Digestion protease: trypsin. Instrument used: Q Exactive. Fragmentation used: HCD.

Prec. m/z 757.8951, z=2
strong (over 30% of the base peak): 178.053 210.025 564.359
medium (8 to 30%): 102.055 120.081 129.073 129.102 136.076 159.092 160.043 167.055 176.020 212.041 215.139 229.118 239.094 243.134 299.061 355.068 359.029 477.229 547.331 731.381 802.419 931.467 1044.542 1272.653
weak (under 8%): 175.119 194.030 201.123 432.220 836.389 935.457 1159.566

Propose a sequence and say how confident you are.
EILDLEAWIQER
Chance of being right: 0.99

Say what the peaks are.
a1	102.055
imm W	159.092
y1	175.119
a2	215.139
b2	243.134
y3	432.220
y5	731.381
y6	802.419
y7	931.467
y8	1044.542
y9	1159.566
y10	1272.653

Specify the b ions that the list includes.
b2.